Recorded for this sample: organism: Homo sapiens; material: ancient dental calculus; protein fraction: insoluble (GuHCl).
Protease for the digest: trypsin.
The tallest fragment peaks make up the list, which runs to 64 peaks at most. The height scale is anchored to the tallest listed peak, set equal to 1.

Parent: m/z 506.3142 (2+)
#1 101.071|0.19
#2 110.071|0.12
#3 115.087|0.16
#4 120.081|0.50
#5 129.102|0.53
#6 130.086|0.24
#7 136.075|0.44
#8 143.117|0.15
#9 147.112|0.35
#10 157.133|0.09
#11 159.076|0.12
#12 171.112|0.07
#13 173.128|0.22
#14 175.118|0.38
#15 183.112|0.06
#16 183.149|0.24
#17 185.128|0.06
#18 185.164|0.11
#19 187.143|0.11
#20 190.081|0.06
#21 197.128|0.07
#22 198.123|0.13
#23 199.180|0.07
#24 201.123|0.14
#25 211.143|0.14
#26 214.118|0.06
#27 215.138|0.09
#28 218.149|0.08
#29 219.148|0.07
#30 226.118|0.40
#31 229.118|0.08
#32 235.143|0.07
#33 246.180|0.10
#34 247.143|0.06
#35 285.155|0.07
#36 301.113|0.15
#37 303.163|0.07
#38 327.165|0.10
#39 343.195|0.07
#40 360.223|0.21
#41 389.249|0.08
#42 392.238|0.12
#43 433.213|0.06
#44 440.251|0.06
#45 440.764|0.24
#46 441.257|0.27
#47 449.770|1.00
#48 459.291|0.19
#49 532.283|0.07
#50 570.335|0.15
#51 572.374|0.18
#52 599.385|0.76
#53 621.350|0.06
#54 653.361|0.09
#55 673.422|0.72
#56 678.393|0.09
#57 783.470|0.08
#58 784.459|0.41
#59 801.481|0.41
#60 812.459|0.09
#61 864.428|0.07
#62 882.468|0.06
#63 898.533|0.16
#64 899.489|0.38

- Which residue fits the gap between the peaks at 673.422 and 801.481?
  They sit 128.059 apart, and that matches glutamine (Q) (residue mass 128.059).

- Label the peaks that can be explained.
  147.112 y1, 246.180 y2, 360.223 y3, 459.291 y4, 572.374 y5, 673.422 y6, 801.481 y7, 898.533 y8, 449.770 y8^2+, 211.143 b2, 440.251 b4, 129.102 y1-18, 130.086 y1-17, 343.195 y3-17, 783.470 y7-18, 784.459 y7-17, 392.238 y7-18^2+, 440.764 y8-18^2+, 441.257 y8-17^2+, 183.149 a2, 187.143 int TL-28, 197.128 int TL-18, 198.123 int PQ-28, 214.118 int VN, 215.138 int TL, 226.118 int PQ, 327.165 int PQT, 653.361 int PQTLVN, 101.071 imm Q

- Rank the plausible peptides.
  LPQTLVNVK [99%]

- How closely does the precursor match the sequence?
  Calculated m/z: 506.3135; error: +1.4 ppm.

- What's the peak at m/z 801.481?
  m/z 801.481 is y7: the last 7 residues (QTLVNVK), charge 1+.

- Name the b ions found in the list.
  b2 and b4.

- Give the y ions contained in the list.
  y1, y2, y3, y4, y5, y6, y7 and y8.